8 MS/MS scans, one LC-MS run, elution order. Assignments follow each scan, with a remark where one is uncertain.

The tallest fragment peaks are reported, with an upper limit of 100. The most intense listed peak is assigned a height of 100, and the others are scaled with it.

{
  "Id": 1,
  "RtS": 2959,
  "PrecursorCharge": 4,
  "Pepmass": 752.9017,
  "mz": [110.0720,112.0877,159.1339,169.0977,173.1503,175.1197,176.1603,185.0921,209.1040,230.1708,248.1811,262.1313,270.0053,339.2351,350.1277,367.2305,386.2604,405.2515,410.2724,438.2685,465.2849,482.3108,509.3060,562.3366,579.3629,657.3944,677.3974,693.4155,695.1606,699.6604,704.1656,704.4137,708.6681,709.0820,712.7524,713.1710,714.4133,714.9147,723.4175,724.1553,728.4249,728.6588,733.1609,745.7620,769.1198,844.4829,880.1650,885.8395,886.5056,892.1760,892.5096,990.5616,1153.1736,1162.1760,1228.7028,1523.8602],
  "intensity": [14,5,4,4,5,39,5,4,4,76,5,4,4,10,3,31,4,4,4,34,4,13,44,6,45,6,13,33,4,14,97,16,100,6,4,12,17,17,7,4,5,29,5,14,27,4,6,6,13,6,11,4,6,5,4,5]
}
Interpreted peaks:
cleaved tag: 230.1708
y5+: 579.3629
b3+: 509.3060
y1+: 175.1197
b2+: 438.2685
y10++: 693.4155
b1+: 367.2305
imm H: 110.0720
b5+: 677.3974
y4+: 482.3108
a1+: 339.2351
y5-NH3+: 562.3366
imm R-NH3: 112.0877
y7+: 844.4829
y4-NH3+: 465.2849
a2+: 410.2724
int PPPI: 405.2515
Possible peptides: {"[+229.1629]-HAAPAPS[+79.9663]AK[+229.1629]SS[+79.9663]PSK[+229.1629]HQPPPIR": "very low", "[+229.1629]-HAAPAPSAK[+229.1629]S[+79.9663]S[+79.9663]PSK[+229.1629]HQPPPIR": "very low", "[+229.1629]-HAAPAPS[+79.9663]AK[+229.1629]S[+79.9663]SPSK[+229.1629]HQPPPIR": "very low", "[+229.1629]-HAAPAPSAK[+229.1629]SS[+79.9663]PS[+79.9663]K[+229.1629]HQPPPIR": "very low"}
Observed mass: 3007.578 Da

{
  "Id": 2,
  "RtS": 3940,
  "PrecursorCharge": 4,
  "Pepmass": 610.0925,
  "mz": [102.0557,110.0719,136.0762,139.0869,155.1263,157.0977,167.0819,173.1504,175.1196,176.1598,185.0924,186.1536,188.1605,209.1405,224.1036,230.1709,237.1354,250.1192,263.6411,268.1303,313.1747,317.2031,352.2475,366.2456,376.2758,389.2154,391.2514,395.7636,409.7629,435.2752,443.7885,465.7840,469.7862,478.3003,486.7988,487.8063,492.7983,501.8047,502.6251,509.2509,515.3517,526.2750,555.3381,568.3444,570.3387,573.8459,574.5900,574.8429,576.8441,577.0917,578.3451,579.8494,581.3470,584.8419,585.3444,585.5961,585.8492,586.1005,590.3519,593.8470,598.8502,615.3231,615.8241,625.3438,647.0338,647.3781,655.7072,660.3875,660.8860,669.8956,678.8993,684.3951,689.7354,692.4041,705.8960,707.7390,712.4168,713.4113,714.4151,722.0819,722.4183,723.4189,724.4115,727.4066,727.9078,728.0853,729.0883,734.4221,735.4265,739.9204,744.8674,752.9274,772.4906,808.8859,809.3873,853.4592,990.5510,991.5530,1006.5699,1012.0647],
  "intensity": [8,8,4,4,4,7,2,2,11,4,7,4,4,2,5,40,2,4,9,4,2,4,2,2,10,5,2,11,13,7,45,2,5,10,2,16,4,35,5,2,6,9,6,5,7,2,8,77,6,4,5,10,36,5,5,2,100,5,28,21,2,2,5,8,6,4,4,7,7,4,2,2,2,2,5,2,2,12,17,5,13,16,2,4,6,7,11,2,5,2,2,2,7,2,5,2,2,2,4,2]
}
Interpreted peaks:
y6++: 443.7885
cleaved tag: 230.1709
b6++: 501.8047
b8++: 593.8470
b4++: 409.7629
y1+: 376.2758
y7-H3PO4++: 478.3003
y5-NH3+: 772.4906
y6-NH3++: 435.2752
y2-NH3+: 515.3517
b11-H3PO4++ M+1: 727.9078
b8-H2O++ M+1: 585.3444
b8-H2O++: 584.8419
b1+: 317.2031
b6-H2O++: 492.7983
b11-H3PO4++: 727.4066
b3++: 366.2456
precursor-H3PO4++++: 585.5961
Possible peptides: {"[+229.1629]-SGK[+229.1629]SPSPSPTS[+79.9663]PGSLRK[+229.1629]": "fairly high", "[+229.1629]-SGK[+229.1629]SPSPS[+79.9663]PTSPGSLRK[+229.1629]": "very low"}
Calculated mass: 2436.3346 Da
Observed mass: 2436.341 Da

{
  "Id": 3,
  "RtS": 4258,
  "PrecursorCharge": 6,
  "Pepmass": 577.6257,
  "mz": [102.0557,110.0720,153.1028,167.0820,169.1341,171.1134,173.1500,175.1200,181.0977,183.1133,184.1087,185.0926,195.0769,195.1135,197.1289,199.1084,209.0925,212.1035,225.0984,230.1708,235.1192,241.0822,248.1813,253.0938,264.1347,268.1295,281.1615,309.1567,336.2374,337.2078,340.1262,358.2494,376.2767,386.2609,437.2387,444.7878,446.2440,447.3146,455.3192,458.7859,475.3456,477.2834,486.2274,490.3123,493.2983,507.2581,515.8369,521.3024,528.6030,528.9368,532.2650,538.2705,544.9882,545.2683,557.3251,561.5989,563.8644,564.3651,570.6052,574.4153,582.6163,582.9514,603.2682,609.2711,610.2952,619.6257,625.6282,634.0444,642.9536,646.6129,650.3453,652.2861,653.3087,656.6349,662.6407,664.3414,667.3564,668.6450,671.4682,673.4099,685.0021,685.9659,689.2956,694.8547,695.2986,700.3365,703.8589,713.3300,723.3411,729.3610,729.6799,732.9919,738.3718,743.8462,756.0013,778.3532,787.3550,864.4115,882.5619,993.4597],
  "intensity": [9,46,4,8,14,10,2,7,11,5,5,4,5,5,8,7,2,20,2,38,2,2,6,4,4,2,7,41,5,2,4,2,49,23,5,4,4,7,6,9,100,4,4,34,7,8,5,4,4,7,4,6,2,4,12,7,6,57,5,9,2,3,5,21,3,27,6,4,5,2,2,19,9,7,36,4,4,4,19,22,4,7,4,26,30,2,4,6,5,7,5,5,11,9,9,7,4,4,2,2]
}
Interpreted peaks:
y2+: 475.3456
y1+: 376.2767
imm H: 110.0720
int PPN: 309.1567
cleaved tag: 230.1708
y7++: 490.3123
b13+++: 695.2986
b8-H3PO4++: 694.8547
b11+++: 609.2711
int PN: 212.1035
y4+: 671.4682
b12+++: 652.2861
int PV-CO: 169.1341
b6-H3PO4++: 557.3251
int PT-H2O: 181.0977
b9-H3PO4++: 738.3718
int PT-CO: 171.1134
b4++: 458.7859
imm E: 102.0557
y3+: 574.4153
b8++: 743.8462
int PTPPN: 507.2581
int SP-H2O: 167.0820
int PV: 197.1289
int PT: 199.1084
b5-H3PO4++: 493.2983
b9-H2O++: 778.3532
int PN-CO: 184.1087
y4++: 336.2374
b14+++: 732.9919
int PP: 195.1135
int DSH: 340.1262
b11-H3PO4++: 864.4115
int SP: 185.0926
b9++: 787.3550
int HD: 253.0938
b2++: 358.2494
b13-H3PO4++: 993.4597
y6+: 882.5619
int SH: 225.0984
Possible peptides: {"[+229.1629]-QK[+229.1629]SNS[+79.9663]QC[+57.0215]DSHDEEISPTPPNPVVK[+229.1629]": "fairly high", "[+229.1629]-QK[+229.1629]S[+79.9663]NSQC[+57.0215]DSHDEEISPTPPNPVVK[+229.1629]": "very low"}
Calculated mass: 3459.6950 Da
Observed mass: 3459.711 Da

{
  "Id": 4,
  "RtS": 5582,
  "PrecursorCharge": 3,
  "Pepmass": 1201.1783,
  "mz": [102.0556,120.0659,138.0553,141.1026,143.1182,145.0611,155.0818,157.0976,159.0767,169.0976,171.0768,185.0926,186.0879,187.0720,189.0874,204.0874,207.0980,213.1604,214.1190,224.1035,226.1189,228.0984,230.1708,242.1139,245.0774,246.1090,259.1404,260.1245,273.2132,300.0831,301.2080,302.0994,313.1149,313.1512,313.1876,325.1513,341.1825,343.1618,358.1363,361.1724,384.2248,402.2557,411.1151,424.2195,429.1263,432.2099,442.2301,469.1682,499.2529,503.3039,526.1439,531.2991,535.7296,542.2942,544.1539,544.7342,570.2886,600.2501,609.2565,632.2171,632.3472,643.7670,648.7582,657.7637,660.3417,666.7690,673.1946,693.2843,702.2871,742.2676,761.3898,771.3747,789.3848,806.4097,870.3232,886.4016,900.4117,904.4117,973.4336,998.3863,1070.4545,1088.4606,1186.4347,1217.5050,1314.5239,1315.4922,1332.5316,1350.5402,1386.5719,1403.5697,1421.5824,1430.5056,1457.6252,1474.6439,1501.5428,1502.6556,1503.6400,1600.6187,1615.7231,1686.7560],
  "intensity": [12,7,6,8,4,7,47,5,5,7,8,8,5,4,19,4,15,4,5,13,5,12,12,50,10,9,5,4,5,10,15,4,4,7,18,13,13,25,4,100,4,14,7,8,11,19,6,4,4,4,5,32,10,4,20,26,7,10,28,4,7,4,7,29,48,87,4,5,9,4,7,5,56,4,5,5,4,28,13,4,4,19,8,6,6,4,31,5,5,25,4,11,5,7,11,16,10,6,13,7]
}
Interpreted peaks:
y4+: 361.1724
b5+: 789.3848
int PSG: 242.1139
b4+: 660.3417
int PG: 155.0818
b3+: 531.2991
b10-H3PO4+: 1332.5316
b6+: 904.4117
y4-H2O+: 343.1618
b11-H3PO4+: 1403.5697
y5+: 432.2099
y2-H2O+: 189.0874
b8-H3PO4+: 1088.4606
b1+: 301.2080
y2+: 207.0980
b2+: 402.2557
b7-H3PO4+: 973.4336
int PSG-H2O: 224.1035
int PSGV: 341.1825
b13-H3PO4+: 1615.7231
cleaved tag: 230.1708
y1-H2O+: 102.0556
b10+: 1430.5056
b11+: 1501.5428
int ED: 245.0774
y3-H2O+: 246.1090
int PS: 185.0926
b8+: 1186.4347
int AP-CO: 141.1026
int AP: 169.0976
b14-H3PO4+: 1686.7560
int APSG: 313.1512
y1+: 120.0659
a4+: 632.3472
a5+: 761.3898
int SG: 145.0611
b12+: 1600.6187
int PSGVT: 442.2301
b9-H3PO4+: 1217.5050
int GV: 157.0976
b5-H2O+: 771.3747
int TG: 159.0767
a1+: 273.2132
b6-H2O+: 886.4016
int APG: 226.1189
int GQ: 186.0879
int GDE: 302.0994
int VL: 213.1604
a3+: 503.3039
int DA: 187.0720
int GDGQ: 358.1363
b9+: 1315.4922
int PSGVTG: 499.2529
Possible peptides: {"[+229.1629]-ATEEEDS[+79.9663]DEDAVLAPSGVTGAGTGDEGDGQAPGST": "high"}
Calculated mass: 3600.4951 Da
Observed mass: 3600.513 Da

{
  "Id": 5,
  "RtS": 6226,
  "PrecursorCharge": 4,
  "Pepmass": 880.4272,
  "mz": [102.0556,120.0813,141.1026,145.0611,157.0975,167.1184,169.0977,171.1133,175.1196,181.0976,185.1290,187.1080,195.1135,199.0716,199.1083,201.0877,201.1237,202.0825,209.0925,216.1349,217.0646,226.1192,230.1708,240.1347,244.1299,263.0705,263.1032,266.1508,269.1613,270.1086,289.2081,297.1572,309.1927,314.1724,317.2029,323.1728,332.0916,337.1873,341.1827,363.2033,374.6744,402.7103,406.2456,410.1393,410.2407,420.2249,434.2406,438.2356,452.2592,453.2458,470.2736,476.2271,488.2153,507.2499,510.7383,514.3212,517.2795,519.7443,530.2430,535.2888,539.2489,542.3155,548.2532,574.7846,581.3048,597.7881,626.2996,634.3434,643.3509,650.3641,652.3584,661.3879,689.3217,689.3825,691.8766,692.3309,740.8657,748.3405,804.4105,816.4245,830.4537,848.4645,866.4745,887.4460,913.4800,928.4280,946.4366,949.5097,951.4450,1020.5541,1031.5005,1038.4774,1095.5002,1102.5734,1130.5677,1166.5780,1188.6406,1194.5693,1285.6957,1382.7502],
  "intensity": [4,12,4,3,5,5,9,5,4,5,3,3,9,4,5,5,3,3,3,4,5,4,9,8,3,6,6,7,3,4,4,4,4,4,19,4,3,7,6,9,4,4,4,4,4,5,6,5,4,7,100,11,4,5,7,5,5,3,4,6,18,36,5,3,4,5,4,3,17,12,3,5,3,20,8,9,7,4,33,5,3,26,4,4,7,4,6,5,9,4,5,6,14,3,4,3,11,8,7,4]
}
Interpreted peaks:
y4+: 470.2736
b4+: 542.3155
b6+: 804.4105
y8-H3PO4+: 848.4645
b5+: 689.3825
b1+: 317.2029
y13-H3PO4++: 643.3509
b9+: 1095.5002
imm F: 120.0813
y6-H3PO4+: 650.3641
y12-H3PO4+: 1188.6406
int PPPA: 363.2033
int PP: 195.1135
int PA: 169.0977
cleaved tag: 230.1708
b7+: 951.4450
b10+: 1194.5693
y14-H3PO4++: 691.8766
int PAA: 240.1347
y4-NH3+: 453.2458
y14++: 740.8657
int PPA: 266.1508
y13-H3PO4+: 1285.6957
int PPAA: 337.1873
int PPPAA: 434.2406
int DM[+15.9949]: 263.0705
int VGSP: 341.1827
int PPPAAT: 535.2888
b8+: 1038.4774
y8+: 946.4366
int FD: 263.1032
int PP-CO: 167.1184
int AE: 201.0877
a5+: 661.3879
int TP-H2O: 181.0976
int TP-CO: 171.1133
int GV: 157.0975
int PPAAT: 438.2356
int TP: 199.1083
y9-H3PO4+: 949.5097
b9-CH4SO+: 1031.5005
a4+: 514.3212
y14-H3PO4+: 1382.7502
y6+: 748.3405
int FDM[+15.9949]: 410.1393
y1+: 175.1196
y10-H3PO4+: 1020.5541
int PGA: 226.1192
int LAE: 314.1724
b10-CH4SO+: 1130.5677
y6++: 374.6744
y4-H2O+: 452.2592
int PGAFD: 488.2153
y8-H2O+: 928.4280
b7-CH4SO+: 887.4460
imm E: 102.0556
a1+: 289.2081
int PA-CO: 141.1026
int SG: 145.0611
a10+: 1166.5780
int SV: 187.1080
int GGS: 202.0825
int LA: 185.1290
int SL: 201.1237
int SGV: 244.1299
Possible peptides: {"[+229.1629]-SPGAFDM[+15.9949]SGVGGSLAESVGSPPPAATPTPT[+79.9663]PPTR": "high"}
Calculated mass: 3517.6639 Da
Observed mass: 3517.680 Da

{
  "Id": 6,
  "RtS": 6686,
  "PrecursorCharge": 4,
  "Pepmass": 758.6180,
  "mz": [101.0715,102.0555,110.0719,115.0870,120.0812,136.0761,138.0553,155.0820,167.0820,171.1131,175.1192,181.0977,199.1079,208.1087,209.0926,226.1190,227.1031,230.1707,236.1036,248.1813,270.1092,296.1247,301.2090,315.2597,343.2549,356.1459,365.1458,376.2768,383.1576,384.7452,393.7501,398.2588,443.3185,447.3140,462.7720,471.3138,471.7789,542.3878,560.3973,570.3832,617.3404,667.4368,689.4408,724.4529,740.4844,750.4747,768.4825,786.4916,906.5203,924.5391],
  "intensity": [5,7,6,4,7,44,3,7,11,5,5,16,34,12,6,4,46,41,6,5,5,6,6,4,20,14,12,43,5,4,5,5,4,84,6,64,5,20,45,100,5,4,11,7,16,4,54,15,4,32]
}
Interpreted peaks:
b3+: 570.3832
y2+: 447.3140
b2+: 471.3138
b5+: 768.4825
int PE: 227.1031
y3+: 560.3973
y1+: 376.2768
cleaved tag: 230.1707
int PT: 199.1079
b1+: 343.2549
a3+: 542.3878
a5+: 740.4844
int PT-H2O: 181.0977
y5+: 786.4916
int PEE: 356.1459
y4+: 689.4408
imm E: 102.0555
int PE-H2O: 209.0926
y5++: 393.7501
y7-H3PO4++: 471.7789
int PT-CO: 171.1131
imm Q: 101.0715
y5-H2O++: 384.7452
b4+: 667.4368
b5-H2O+: 750.4747
a1+: 315.2597
a2+: 443.3185
Possible peptides: {"[+229.1629]-LQVPTPEEM[+15.9949]SNLT[+79.9663]PESS[+79.9663]PELAK[+229.1629]": "low", "[+229.1629]-LQVPTPEEM[+15.9949]S[+79.9663]NLTPESS[+79.9663]PELAK[+229.1629]": "very low", "[+229.1629]-LQVPTPEEM[+15.9949]SNLT[+79.9663]PES[+79.9663]SPELAK[+229.1629]": "very low", "[+229.1629]-LQVPTPEEM[+15.9949]SNLTPES[+79.9663]S[+79.9663]PELAK[+229.1629]": "very low"}
Observed mass: 3030.443 Da

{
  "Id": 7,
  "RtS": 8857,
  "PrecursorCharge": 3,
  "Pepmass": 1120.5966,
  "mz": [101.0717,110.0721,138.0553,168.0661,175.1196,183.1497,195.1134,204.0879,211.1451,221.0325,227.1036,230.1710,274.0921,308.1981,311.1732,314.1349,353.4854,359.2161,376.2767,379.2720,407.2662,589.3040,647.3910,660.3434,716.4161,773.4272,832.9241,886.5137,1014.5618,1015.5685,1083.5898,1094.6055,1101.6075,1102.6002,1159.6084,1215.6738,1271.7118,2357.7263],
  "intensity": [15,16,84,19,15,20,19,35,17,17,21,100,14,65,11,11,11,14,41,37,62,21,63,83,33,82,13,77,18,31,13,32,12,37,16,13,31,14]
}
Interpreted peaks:
cleaved tag: 230.1710
b4+: 660.3434
b5+: 773.4272
b6+: 886.5137
int PPL: 308.1981
y4+: 647.3910
int PPLV: 407.2662
y1+: 376.2767
y5-H3PO4+: 716.4161
b10+: 1271.7118
b3+: 589.3040
b7+: 1014.5618
imm Q: 101.0717
b1+: 359.2161
b8-H2O+: 1083.5898
b8+: 1101.6075
int SPE: 314.1349
Possible peptides: {"[+229.1629]-ETEALLQSIGISPEPPLVPTPM[+15.9949]S[+79.9663]PSSK[+229.1629]": "medium"}
Observed mass: 3358.768 Da

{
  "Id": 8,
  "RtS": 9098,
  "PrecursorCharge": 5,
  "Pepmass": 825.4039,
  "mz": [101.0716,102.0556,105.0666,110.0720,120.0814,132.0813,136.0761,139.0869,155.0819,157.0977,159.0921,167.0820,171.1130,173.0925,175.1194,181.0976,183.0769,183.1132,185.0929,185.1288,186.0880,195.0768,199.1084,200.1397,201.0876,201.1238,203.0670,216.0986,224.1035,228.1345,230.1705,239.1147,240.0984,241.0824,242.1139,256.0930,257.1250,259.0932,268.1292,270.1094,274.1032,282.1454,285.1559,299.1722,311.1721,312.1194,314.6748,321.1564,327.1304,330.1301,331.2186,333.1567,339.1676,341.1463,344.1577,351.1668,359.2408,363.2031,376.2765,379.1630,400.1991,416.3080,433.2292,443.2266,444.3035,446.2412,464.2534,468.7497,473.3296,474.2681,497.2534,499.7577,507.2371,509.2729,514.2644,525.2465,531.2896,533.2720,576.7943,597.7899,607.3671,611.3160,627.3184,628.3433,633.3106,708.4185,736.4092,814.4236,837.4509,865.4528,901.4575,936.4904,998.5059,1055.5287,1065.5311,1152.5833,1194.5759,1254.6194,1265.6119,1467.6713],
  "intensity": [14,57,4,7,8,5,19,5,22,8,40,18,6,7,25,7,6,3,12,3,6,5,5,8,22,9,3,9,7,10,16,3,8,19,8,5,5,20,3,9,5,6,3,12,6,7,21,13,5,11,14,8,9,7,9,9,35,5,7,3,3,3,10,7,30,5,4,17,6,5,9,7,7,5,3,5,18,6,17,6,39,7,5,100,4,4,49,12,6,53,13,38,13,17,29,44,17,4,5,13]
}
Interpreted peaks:
y6+: 628.3433
imm E: 102.0556
b5+: 865.4528
b4+: 736.4092
y11+: 1152.5833
imm W: 159.0921
b3+: 607.3671
b6+: 936.4904
y3+: 359.2408
b2+: 444.3035
b7+: 1065.5311
y1+: 175.1194
int PG: 155.0819
int EA: 201.0876
y6++: 314.6748
int EE: 259.0932
imm Y: 136.0761
int EE-H2O: 241.0824
y5+: 531.2896
int PS-H2O: 167.0820
y10+: 1055.5287
b8+: 1194.5759
y11++: 576.7943
cleaved tag: 230.1705
imm Q: 101.0716
b1+: 331.2186
y9+: 998.5059
y8+: 901.4575
b11+: 1467.6713
int QVA: 299.1722
int PS: 185.0929
y7+: 814.4236
int EEA: 330.1301
int QV: 228.1345
int SQ: 216.0986
int PGPS: 339.1676
int PGD: 270.1094
int SQQ: 344.1577
int IS: 201.1238
int PS-CO: 157.0977
int QV-CO: 200.1397
int GPS: 242.1139
int GPS-H2O: 224.1035
int EA-CO: 173.0925
int PGDA: 341.1463
y9++: 499.7577
y6-NH3+: 611.3160
int PT-H2O: 181.0976
int SQQV: 443.2266
int EEA-H2O: 312.1194
int EA-H2O: 183.0769
int VA: 171.1130
int AN: 186.0880
int PGPSW: 525.2465
int QQ: 257.1250
b9+: 1265.6119
int ASD-H2O: 256.0930
y12++: 627.3184
y4+: 474.2681
int ASD: 274.1032
int PT: 199.1084
a4+: 708.4185
int VAN: 285.1559
y5-NH3+: 514.2644
int IS-H2O: 183.1132
a2+: 416.3080
int LA: 185.1288
int SD: 203.0670
Possible peptides: {"[+229.1629]-TLYEEAEEASDISQQVANLAIS[+79.9663]PTTPGPSWPGDALR": "medium", "[+229.1629]-TLYEEAEEASDIS[+79.9663]QQVANLAISPTTPGPSWPGDALR": "very low", "[+229.1629]-TLYEEAEEASDISQQVANLAISPT[+79.9663]TPGPSWPGDALR": "very low", "[+229.1629]-TLYEEAEEASDISQQVANLAISPTT[+79.9663]PGPSWPGDALR": "very low"}
Observed mass: 4121.983 Da

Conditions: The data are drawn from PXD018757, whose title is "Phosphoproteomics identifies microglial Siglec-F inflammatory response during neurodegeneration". The sample was taken from Mus musculus. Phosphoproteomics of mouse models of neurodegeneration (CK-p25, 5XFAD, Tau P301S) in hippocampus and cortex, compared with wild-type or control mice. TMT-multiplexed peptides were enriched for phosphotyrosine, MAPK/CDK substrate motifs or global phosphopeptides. Experimental condition: method: TMT labelled, phosphopeptide enrichment, LC-MS/MS. Digestion enzyme: trypsin. Fragmentation was done with HCD.